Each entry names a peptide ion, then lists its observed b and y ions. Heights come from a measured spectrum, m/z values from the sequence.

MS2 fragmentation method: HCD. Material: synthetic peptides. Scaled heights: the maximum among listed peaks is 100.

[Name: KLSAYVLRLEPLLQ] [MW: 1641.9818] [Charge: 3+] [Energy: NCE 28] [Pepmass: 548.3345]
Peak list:
147.08:74 = y1
242.19:2 = b2
260.16:22 = y2
329.22:1 = b3
400.26:1 = b4
466.29:1 = b8(2+)
470.30:4 = y4
522.83:1 = b9(2+)
563.32:1 = b5
587.35:22 = b10(2+)
635.88:18 = b11(2+)
662.39:1 = b6
692.42:100 = b12(2+)
748.96:84 = b13(2+)
775.47:1 = b7
931.57:1 = b8
1044.66:1 = b9
1173.70:3 = b10
1383.84:1 = b12
$$$$

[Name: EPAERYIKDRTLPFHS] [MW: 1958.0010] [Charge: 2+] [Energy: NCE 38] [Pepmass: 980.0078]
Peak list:
243.11:100 = y2
390.18:11 = y3
487.23:46 = y4
766.92:12 = y12(2+)
831.44:12 = y13(2+)
857.46:53 = y7
858.96:14 = b14(2+)
915.49:96 = y15(2+)
927.49:25 = b15(2+)
1100.58:13 = y9
1102.55:32 = b9
1213.67:13 = y10
1376.73:22 = y11
$$$$

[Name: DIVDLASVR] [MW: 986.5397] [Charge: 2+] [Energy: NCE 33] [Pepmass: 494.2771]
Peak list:
175.12:7 = y1
229.12:46 = b2
273.17:1 = y5(2+)
274.19:2 = y2
328.19:6 = b3
361.22:11 = y3
380.22:1 = y7(2+)
432.26:30 = y4
443.21:6 = b4
545.34:48 = y5
556.30:1 = b5
660.37:89 = y6
759.44:100 = y7
$$$$

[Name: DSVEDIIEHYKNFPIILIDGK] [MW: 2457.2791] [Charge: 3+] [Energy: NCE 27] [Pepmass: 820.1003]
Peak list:
203.07:23 = b2
204.13:24 = y2
302.13:15 = b3
319.16:13 = y3
431.18:14 = b4
432.25:8 = y4
434.78:21 = y8(2+)
545.33:13 = y5
546.20:18 = b5
629.38:6 = y11(2+)
658.41:11 = y6
659.29:9 = b6
665.32:7 = b11(2+)
722.34:11 = b12(2+)
779.44:17 = y13(2+)
795.88:25 = b13(2+)
843.96:16 = y14(2+)
868.55:51 = y8
900.51:43 = y15(2+)
957.05:20 = y16(2+)
1014.03:10 = b17(2+)
1014.56:77 = y17(2+)
1070.57:23 = b18(2+)
1079.08:100 = y18(2+)
1128.08:15 = b19(2+)
1128.62:39 = y19(2+)
1590.74:7 = b13
$$$$

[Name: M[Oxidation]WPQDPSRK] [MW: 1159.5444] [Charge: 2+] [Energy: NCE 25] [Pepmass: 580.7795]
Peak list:
147.11:7 = y1
334.12:44 = b2
414.22:36 = y7(2+)
487.30:37 = y4
507.26:2 = y8(2+)
507.73:2 = b8(2+)
559.23:3 = b4
602.33:5 = y5
674.26:17 = b5
730.38:3 = y6
827.44:100 = y7
1013.52:2 = y8
1014.45:1 = b8
$$$$

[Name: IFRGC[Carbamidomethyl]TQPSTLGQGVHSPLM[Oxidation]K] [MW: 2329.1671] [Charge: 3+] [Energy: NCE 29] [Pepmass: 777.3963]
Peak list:
147.11:17 = y1
294.15:19 = y2
364.69:12 = y6(2+)
432.21:16 = b7(2+)
480.74:6 = b8(2+)
504.29:34 = y4
535.28:14 = y10(2+)
591.32:26 = y5
591.82:14 = y11(2+)
634.31:9 = b5
728.38:31 = y6
734.38:21 = y14(2+)
735.36:21 = b6
752.37:18 = b14(2+)
827.44:6 = y7
863.42:100 = b7
870.44:21 = b16(2+)
884.47:20 = y8
913.95:18 = b17(2+)
1012.52:9 = y9
1019.02:29 = b19(2+)
1047.50:15 = b9
1069.55:40 = y10
1092.54:6 = b20(2+)
1148.55:19 = b10
1182.63:16 = y11
1261.64:10 = b11
1318.66:11 = b12
1467.76:9 = y14
1602.81:10 = b15
$$$$

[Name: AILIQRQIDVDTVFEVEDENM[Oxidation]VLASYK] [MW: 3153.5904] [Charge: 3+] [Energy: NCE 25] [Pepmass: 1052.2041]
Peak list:
147.11:43 = y1
185.13:19 = b2
298.21:25 = b3
310.18:54 = y2
397.21:93 = y3
468.25:100 = y4
526.32:28 = b9(2+)
581.33:43 = y5
633.36:36 = b11(2+)
680.40:20 = y6
683.89:49 = b12(2+)
936.60:42 = b8
941.48:34 = y8
1070.52:34 = y9
1185.55:69 = y10
1265.72:16 = b11
1314.59:60 = y11
1413.66:42 = y12
1465.84:42 = b13
1689.77:35 = y14
$$$$

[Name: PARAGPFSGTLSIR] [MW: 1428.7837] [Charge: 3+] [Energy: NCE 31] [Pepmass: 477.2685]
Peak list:
163.10:1 = b3(2+)
169.10:4 = b2
175.12:24 = y1
227.13:41 = b5(2+)
244.66:5 = y4(2+)
275.66:56 = b6(2+)
288.20:10 = y2
295.19:4 = y5(2+)
325.20:9 = b3
349.19:28 = b7(2+)
375.24:85 = y3
392.71:23 = b8(2+)
396.24:5 = b4
421.22:11 = b9(2+)
453.26:69 = b5
471.74:4 = b10(2+)
488.32:70 = y4
550.31:4 = b6
553.30:1 = y11(2+)
589.37:45 = y5
631.35:11 = y12(2+)
646.39:95 = y6
666.87:41 = y13(2+)
697.38:49 = b7
733.42:100 = y7
784.41:11 = b8
841.43:17 = b9
880.49:15 = y8
942.48:8 = b10
$$$$

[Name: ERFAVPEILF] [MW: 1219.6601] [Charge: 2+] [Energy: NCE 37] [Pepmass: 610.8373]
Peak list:
166.09:9 = y1
279.17:9 = y2
286.15:1 = b2
302.17:1 = b5(2+)
350.69:3 = b6(2+)
415.21:1 = b7(2+)
433.22:1 = b3
504.26:5 = b4
603.32:24 = b5
618.35:1 = y5
700.38:2 = b6
829.42:100 = b7
942.50:28 = b8
1055.59:2 = b9
$$$$

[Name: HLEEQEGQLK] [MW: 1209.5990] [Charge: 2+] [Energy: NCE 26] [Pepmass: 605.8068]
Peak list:
147.11:12 = y1
251.15:73 = b2
260.20:13 = y2
380.19:7 = b3
383.67:3 = b6(2+)
388.26:1 = y3
412.18:3 = b7(2+)
445.28:12 = y4
476.21:1 = b8(2+)
509.24:6 = b4
532.75:2 = b9(2+)
537.28:3 = y9(2+)
574.32:5 = y5
637.29:6 = b5
702.38:8 = y6
766.34:12 = b6
823.36:5 = b7
831.42:17 = y7
951.42:23 = b8
960.46:100 = y8
1064.50:16 = b9
1073.55:47 = y9
$$$$

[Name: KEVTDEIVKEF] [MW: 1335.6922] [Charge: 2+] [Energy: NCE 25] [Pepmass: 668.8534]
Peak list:
166.09:10 = y1
258.14:8 = b2
295.13:14 = y2
357.21:16 = b3
408.21:1 = b7(2+)
423.22:53 = y3
458.26:5 = b4
521.79:4 = b9(2+)
522.29:16 = y4
573.29:14 = b5
586.31:100 = b10(2+)
604.81:1 = y10(2+)
635.38:5 = y5
702.33:13 = b6
764.42:10 = y6
815.41:40 = b7
879.45:8 = y7
914.48:89 = b8
980.49:16 = y8
1042.58:30 = b9
1079.56:21 = y9
1171.62:2 = b10
1208.60:22 = y10
$$$$

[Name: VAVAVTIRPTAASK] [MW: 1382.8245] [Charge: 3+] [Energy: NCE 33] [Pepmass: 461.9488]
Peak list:
147.11:20 = y1
171.11:100 = b2
234.14:29 = y2
270.18:11 = b3
287.66:1 = y6(2+)
305.18:6 = y3
341.22:4 = b4
365.71:1 = y7(2+)
376.22:2 = y4
422.26:3 = y8(2+)
472.78:15 = y9(2+)
477.27:1 = y5
522.31:27 = y10(2+)
557.83:52 = y11(2+)
574.32:5 = y6
607.37:36 = y12(2+)
642.89:19 = y13(2+)
730.42:3 = y7
843.50:4 = y8
944.55:16 = y9
1043.62:7 = y10
1079.66:1 = b11
1114.66:8 = y11
$$$$